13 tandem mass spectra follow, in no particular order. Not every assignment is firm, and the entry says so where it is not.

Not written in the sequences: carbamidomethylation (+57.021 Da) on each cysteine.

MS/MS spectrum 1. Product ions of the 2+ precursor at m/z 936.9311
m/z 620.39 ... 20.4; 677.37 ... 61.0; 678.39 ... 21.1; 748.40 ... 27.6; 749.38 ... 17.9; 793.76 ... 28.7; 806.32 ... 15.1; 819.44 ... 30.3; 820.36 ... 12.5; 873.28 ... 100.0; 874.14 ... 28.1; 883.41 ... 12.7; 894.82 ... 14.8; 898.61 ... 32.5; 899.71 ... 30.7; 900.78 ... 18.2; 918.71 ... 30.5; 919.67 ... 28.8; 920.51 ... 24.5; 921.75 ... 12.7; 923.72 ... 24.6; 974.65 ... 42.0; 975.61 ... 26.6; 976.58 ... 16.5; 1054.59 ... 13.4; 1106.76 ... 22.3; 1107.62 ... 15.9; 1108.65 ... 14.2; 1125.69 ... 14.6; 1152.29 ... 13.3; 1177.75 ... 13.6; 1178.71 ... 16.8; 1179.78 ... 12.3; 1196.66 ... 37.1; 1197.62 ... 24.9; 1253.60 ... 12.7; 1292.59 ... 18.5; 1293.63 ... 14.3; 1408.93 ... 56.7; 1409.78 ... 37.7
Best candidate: GAPAAAAADADATAAGPSSSSR
Probability: 0.90
Modifications: none
Order taken from the database: G1-A2, P3-A8, D9-A12, P17-R22
Labelled peaks:
- 620.39: y6
- 677.37: y7 +G
- 748.40: y8 +A
- 819.44: y9 +A
- 920.51: y10 +T
- 1292.59: y14
- 873.28: y20^2
- 1054.59: b13
- 1125.69: b14 +A
- 1196.66: b15 +A
- 1253.60: b16 +G
- 820.36: y9 isotope
- 1197.62: b15 isotope
- 1293.63: y14 isotope

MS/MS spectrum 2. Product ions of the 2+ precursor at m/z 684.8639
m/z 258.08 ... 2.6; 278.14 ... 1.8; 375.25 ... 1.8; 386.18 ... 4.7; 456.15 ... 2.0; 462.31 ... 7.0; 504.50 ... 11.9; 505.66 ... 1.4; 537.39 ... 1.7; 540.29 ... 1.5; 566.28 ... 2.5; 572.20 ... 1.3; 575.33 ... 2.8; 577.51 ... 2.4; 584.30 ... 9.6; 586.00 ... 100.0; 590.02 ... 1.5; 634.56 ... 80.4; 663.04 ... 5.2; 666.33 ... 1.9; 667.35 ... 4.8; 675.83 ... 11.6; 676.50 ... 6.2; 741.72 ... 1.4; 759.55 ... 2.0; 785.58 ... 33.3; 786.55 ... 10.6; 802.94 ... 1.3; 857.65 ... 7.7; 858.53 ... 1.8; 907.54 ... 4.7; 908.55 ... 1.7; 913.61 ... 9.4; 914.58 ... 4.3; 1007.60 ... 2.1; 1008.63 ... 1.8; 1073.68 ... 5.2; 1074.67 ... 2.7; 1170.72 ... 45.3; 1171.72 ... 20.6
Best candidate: TPPCQPLLSSLR
Probability: 0.99
Modifications: only the fixed ones
Order taken from the database: P6-L7, S10-R12
Labelled peaks:
- 375.25: y3 +SLR
- 462.31: y4 +S
- 575.33: y5 +L
- 785.58: y7 +PL
- 913.61: y8 +Q
- 1073.68: y9 +C
- 1170.72: y10 +P
- 586.00: y10^2
- 634.56: y11^2 +P
- 456.15: b4
- 584.30: b5 +Q
- 907.54: b8 +PLL
- 566.28: b5-18
- 675.83: precursor-18^2
- 786.55: y7 isotope
- 908.55: b8 isotope
- 914.58: y8 isotope
- 1074.67: y9 isotope
- 1171.72: y10 isotope

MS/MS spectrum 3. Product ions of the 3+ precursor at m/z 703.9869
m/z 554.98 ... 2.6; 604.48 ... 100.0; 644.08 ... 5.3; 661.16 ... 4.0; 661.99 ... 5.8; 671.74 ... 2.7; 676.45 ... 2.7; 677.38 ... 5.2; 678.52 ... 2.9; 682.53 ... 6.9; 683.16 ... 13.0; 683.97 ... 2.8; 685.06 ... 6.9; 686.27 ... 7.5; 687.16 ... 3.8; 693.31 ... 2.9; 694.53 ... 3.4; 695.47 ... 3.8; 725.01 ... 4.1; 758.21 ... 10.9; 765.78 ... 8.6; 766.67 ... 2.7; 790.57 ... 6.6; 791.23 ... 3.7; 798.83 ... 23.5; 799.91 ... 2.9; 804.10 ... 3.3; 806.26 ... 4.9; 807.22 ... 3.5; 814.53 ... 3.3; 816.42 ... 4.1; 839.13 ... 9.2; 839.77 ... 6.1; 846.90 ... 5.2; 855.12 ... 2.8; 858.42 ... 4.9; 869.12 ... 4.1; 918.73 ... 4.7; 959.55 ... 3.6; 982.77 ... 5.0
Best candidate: MRQNNFTVASM(ox)HGDMVQK
Probability: 0.50
Other contenders: M(ox)RQNNFTVASMHGDMVQK - 0.25; MRQNNFTVASMHGDM(ox)VQK - 0.10
Too few site-determining ions to place the modification firmly.
Labelled peaks (best match):
- 677.38: y6
- 814.53: y7 +H
- 839.13: y15-18^2
- 678.52: y6 isotope

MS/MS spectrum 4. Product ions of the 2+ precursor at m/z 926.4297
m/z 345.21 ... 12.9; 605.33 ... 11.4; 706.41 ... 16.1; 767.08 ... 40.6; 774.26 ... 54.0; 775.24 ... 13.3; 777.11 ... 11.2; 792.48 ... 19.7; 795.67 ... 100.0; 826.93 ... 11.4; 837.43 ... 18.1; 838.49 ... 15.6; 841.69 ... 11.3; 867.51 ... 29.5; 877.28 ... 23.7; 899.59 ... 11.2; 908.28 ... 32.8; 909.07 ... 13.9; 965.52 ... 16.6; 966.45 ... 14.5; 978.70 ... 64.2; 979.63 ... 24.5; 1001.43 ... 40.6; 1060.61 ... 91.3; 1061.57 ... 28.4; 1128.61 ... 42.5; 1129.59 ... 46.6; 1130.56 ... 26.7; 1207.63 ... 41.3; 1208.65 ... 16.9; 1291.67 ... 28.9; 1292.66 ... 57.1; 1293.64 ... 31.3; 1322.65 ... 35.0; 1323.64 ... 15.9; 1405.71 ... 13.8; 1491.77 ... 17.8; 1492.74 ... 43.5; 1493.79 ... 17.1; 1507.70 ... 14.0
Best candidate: VYGPIDFPCQGSWPTK
Probability: 0.90
Modifications: only the fixed ones
Order taken from the database: P4-I5, P8-W13, P14-K16
Labelled peaks:
- 345.21: y3 +PTK
- 1060.61: y9
- 1207.63: y10 +F
- 1322.65: y11 +D
- 767.08: y13^2 +PI
- 795.67: y14^2 +G
- 877.28: y15^2 +Y
- 792.48: b7
- 1507.70: b13
- 1061.57: y9 isotope
- 1208.65: y10 isotope
- 1323.64: y11 isotope

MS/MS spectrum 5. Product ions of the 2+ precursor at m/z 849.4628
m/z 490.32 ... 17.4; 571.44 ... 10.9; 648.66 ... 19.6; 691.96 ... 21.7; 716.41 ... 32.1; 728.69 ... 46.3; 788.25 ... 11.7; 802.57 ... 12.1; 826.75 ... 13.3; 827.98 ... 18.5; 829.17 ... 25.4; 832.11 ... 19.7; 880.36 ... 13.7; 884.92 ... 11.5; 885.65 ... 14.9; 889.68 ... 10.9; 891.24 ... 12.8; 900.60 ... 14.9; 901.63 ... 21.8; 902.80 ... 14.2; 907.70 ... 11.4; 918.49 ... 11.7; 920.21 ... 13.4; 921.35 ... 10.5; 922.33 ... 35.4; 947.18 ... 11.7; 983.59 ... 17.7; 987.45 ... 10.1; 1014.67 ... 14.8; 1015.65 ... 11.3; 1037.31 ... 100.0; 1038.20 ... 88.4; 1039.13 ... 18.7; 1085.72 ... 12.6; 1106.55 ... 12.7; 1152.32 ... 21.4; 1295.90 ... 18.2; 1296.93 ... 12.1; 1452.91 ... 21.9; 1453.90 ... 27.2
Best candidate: IECPLALVDKVVDAR
Probability: 0.99
Modifications: only the fixed ones
Order taken from the database: I1-E2, P4-L5, D9-D13, A14-R15
Labelled peaks:
- 802.57: y7
- 901.63: y8 +V
- 1014.67: y9 +L
- 1085.72: y10 +A
- 1295.90: y12 +PL
- 648.66: y12^2
- 728.69: y13^2 +C
- 1452.91: b13
- 902.80: y8 isotope
- 1015.65: y9 isotope
- 1296.93: y12 isotope

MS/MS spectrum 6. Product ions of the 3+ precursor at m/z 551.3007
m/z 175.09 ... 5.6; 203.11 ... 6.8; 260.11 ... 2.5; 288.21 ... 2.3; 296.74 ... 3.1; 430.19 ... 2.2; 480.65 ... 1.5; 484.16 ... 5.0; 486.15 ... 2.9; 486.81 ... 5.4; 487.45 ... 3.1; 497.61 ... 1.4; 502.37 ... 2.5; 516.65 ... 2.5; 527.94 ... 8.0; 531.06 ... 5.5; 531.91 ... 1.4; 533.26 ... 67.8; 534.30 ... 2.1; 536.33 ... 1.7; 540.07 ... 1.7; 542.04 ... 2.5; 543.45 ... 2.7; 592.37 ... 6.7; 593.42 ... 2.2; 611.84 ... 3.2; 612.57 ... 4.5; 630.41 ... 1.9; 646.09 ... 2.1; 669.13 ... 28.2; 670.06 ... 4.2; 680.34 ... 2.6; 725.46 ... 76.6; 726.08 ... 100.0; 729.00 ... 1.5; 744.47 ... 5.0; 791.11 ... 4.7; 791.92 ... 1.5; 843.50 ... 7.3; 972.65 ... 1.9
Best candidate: AMLNIHPGLLPSFGGK
Probability: 0.90
Modifications: none
Order taken from the database: P7-L10, P11-K16
Labelled peaks:
- 592.37: y6
- 296.74: y6^2
- 972.65: y10
- 486.81: y10^2
- 611.84: y12^2 +IH
- 669.13: y13^2 +N
- 791.11: y15^2 +ML
- 527.94: y15^3
- 203.11: b2 +AM
- 430.19: b4 +LN
- 543.45: b5 +I
- 680.34: b6 +H
- 531.06: b10^2
- 744.47: b15-18^2
- 175.09: a2
- 288.21: a3
- 593.42: y6 isotope

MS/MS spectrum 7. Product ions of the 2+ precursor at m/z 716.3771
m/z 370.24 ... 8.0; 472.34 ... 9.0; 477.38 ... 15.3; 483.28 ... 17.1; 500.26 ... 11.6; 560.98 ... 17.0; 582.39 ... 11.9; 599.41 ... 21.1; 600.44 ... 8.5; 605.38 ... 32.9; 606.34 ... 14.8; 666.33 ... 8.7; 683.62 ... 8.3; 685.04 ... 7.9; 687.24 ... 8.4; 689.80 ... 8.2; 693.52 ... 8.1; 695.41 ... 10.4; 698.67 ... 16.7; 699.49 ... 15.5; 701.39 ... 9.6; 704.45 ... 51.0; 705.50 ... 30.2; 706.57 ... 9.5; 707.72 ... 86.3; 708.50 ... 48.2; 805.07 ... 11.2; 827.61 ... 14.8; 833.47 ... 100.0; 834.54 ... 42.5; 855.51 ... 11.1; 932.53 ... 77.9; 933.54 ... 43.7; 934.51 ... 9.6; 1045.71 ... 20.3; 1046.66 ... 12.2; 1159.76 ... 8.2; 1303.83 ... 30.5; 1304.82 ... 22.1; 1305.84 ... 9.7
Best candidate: KGSNLVEVQQSSR
Probability: 0.99
Modifications: none
Order taken from the database: G2-S3, Q10-R13
Labelled peaks:
- 477.38: y4
- 605.38: y5 +Q
- 704.45: y6 +V
- 833.47: y7 +E
- 932.53: y8 +V
- 1045.71: y9 +L
- 1159.76: y10 +N
- 1303.83: y12 +GS
- 500.26: b5
- 599.41: b6 +V
- 827.61: b8 +EV
- 370.24: b4-17
- 483.28: b5-17
- 582.39: b6-17
- 472.34: a5
- 707.72: precursor-18^2
- 600.44: b6 isotope
- 606.34: y5 isotope
- 705.50: y6 isotope
- 834.54: y7 isotope
- 933.54: y8 isotope
- 1046.66: y9 isotope
- 1304.82: y12 isotope

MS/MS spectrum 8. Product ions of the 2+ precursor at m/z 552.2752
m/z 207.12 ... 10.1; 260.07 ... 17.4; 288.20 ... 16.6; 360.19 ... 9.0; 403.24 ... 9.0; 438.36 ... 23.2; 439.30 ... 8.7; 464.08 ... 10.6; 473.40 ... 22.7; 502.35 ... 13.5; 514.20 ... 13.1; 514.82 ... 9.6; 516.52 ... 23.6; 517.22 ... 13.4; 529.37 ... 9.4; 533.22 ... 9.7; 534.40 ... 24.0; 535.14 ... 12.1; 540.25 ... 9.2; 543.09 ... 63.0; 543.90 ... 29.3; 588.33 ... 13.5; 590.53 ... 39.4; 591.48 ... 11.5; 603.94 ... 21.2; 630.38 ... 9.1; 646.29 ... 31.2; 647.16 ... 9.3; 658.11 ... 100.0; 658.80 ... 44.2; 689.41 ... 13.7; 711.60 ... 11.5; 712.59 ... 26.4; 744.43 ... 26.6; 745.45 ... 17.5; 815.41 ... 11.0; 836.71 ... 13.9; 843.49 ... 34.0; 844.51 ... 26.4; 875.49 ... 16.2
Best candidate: LDWTDLANR
Probability: 0.99
Modifications: none
Order taken from the database: L1-D2, N8-R9
Labelled peaks:
- 360.19: y3 +ANR
- 473.40: y4 +L
- 588.33: y5 +D
- 689.41: y6 +T
- 875.49: y7 +W
- 438.36: y7^2
- 744.43: b6
- 815.41: b7 +A
- 543.09: precursor-18^2

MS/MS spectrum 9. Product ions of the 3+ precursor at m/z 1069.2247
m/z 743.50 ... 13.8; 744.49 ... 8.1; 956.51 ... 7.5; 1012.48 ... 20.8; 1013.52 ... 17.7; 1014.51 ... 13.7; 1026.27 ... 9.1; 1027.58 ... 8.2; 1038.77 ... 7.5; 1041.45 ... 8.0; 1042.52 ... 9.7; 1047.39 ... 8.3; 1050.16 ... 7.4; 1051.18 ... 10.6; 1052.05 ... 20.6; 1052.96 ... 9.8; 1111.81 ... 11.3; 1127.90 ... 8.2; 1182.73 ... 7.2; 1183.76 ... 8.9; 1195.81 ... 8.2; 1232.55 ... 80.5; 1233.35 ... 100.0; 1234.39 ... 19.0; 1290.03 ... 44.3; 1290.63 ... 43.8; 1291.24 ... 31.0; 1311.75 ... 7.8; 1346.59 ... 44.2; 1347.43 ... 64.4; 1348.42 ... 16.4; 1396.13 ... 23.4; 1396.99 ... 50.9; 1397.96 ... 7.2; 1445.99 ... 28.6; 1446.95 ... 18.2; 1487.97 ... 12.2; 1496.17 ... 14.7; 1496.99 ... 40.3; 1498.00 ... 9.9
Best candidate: SKTVVLDPITVEEAIDALEAVGHSFYVFR
Probability: 0.90
Modifications: none
Order taken from the database: S1-K2, T3-V4, I9-L18, G22-R29
Labelled peaks:
- 1012.48: y8
- 1111.81: y9 +V
- 1182.73: y10 +A
- 1311.75: y11 +E
- 1183.76: y21^2
- 1232.55: y22^2 +P
- 1290.03: y23^2 +D
- 1346.59: y24^2 +L
- 1396.13: y25^2 +V
- 1496.17: y27^2 +TV
- 743.50: b7
- 744.49: b7 isotope

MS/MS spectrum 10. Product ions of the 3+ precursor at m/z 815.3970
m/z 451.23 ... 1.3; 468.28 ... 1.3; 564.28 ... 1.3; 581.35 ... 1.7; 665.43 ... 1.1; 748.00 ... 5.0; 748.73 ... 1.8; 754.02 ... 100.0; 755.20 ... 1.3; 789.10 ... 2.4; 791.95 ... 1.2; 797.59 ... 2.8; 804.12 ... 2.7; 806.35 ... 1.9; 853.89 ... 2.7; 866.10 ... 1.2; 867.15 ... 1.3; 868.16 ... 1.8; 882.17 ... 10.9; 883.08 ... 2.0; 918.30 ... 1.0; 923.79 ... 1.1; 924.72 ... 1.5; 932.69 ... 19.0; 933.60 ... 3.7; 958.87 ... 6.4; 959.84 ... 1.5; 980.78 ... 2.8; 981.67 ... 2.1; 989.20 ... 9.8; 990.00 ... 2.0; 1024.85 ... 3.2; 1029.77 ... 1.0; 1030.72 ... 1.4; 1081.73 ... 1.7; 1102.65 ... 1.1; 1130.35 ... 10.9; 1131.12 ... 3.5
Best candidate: ANPNAITGEASSNTFTAVWSHLR
Probability: 0.90
Modifications: none
Order taken from the database: A1-N2, P3-N4, E9-A17, V18-R23
Labelled peaks:
- 797.59: y6
- 853.89: y15^2
- 882.17: y16^2 +G
- 932.69: y17^2 +T
- 989.20: y18^2 +I
- 1024.85: y19^2 +A
- 1130.35: y21^2 +PN

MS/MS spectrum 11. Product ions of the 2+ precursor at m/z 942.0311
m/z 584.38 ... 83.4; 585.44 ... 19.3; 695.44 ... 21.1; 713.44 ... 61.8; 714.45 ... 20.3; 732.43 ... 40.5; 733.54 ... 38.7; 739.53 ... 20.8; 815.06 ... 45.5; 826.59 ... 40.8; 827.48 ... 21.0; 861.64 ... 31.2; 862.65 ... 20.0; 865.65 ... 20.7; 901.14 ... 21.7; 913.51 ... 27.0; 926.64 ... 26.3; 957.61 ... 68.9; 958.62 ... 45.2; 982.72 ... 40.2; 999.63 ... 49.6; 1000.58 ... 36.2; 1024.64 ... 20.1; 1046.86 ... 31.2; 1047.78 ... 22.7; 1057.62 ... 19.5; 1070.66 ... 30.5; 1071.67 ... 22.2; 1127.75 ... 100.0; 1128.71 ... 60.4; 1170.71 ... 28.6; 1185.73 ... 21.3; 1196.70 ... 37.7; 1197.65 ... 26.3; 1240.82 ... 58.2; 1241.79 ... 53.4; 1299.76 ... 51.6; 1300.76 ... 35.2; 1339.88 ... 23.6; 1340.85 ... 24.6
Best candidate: STGNLAVLGIMLEPGGLIK
Probability: 0.90
Modifications: none
Order taken from the database: S1-A6, P14-K19
Labelled peaks:
- 584.38: y6
- 713.44: y7 +E
- 826.59: y8 +L
- 957.61: y9 +M
- 1070.66: y10 +I
- 1127.75: y11 +G
- 1240.82: y12 +L
- 1339.88: y13 +V
- 926.64: b10
- 1057.62: b11 +M
- 1170.71: b12 +L
- 1299.76: b13 +E
- 695.44: y7-18
- 739.53: b8-17
- 585.44: y6 isotope
- 714.45: y7 isotope
- 827.48: y8 isotope
- 958.62: y9 isotope
- 1071.67: y10 isotope
- 1128.71: y11 isotope
- 1241.79: y12 isotope
- 1300.76: b13 isotope
- 1340.85: y13 isotope

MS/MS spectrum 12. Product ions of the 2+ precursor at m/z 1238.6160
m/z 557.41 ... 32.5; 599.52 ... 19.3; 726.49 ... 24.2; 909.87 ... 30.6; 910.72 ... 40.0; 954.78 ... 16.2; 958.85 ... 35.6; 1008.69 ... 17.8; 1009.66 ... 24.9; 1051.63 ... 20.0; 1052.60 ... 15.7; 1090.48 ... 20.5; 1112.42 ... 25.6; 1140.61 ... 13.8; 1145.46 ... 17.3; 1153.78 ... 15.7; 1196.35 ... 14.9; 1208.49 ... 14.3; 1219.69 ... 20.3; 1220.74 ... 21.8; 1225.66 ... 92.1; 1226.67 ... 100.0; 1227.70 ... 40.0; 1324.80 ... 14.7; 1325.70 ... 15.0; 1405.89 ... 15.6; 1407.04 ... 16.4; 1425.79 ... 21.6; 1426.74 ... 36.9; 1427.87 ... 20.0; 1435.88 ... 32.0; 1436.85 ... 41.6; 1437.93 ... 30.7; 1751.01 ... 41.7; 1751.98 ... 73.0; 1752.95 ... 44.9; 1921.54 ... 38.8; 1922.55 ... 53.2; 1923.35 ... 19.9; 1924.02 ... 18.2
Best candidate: VAAGADQLPEVTVPAANGSEPQQAR
Probability: 0.90
Modifications: none
Order taken from the database: V1-A2, A3-L8, P9-V11, P14-E20, P21-R25
Labelled peaks:
- 599.52: y5
- 1225.66: y12
- 1324.80: y13 +V
- 1425.79: y14 +T
- 1751.01: y17 +PEV
- 1153.78: y23^2
- 726.49: b8
- 1051.63: b11 +PEV
- 1052.60: b11 isotope
- 1325.70: y13 isotope

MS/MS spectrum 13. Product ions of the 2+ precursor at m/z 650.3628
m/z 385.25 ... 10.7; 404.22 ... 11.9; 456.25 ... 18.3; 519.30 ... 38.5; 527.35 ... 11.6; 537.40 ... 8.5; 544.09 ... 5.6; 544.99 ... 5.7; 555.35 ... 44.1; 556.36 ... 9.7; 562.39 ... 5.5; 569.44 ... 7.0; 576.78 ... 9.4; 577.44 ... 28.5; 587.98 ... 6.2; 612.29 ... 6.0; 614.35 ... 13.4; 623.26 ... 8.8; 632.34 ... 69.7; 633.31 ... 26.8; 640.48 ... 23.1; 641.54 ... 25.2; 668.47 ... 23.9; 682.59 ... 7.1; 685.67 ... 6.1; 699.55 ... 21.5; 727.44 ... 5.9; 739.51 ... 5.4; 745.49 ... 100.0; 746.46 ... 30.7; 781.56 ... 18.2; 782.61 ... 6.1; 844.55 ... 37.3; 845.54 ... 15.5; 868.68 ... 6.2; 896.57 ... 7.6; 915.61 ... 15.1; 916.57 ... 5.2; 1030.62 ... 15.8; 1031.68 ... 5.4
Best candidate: LGVDAVIIDTAGR
Probability: 0.99
Modifications: none
Order taken from the database: L1-V3, T10-R13
Labelled peaks:
- 404.22: y4
- 519.30: y5 +D
- 632.34: y6 +I
- 745.49: y7 +I
- 844.55: y8 +V
- 915.61: y9 +A
- 1030.62: y10 +D
- 385.25: b4
- 456.25: b5 +A
- 555.35: b6 +V
- 668.47: b7 +I
- 781.56: b8 +I
- 896.57: b9 +D
- 614.35: y6-18
- 727.44: y7-18
- 537.40: b6-18
- 527.35: a6
- 640.48: a7
- 641.54: precursor-18^2
- 556.36: b6 isotope
- 633.31: y6 isotope
- 746.46: y7 isotope
- 782.61: b8 isotope
- 845.54: y8 isotope
- 916.57: y9 isotope
- 1031.68: y10 isotope

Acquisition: This one is from Chlamydomonas reinhardtii. Native lysis (liquid N2 grinding, freeze-thaw, NP40 buffer, sonication) or CelLytic PN nuclear extraction; SEC (BioSep-SEC-s4000) or mixed-bed ion exchange (PolyWAX-PolyWAX-PolyCAT); trypsin digestion (SP3 or in solution); C18 desalting; 75 min topspeed CID LC-MS/MS on Orbitrap Fusion or Fusion Lumos. The sample: run type: fraction series; strain: UTEX 2337 (cell wall-less); material: whole cells; extract: nuclear extract (CelLytic PN kit); method: size exclusion fractionation (BioSep-SEC-s4000), Orbitrap Fusion; fraction: 34. The enzyme used for digestion was trypsin. Fragment masses are of low resolution, good to about 0.5 m/z.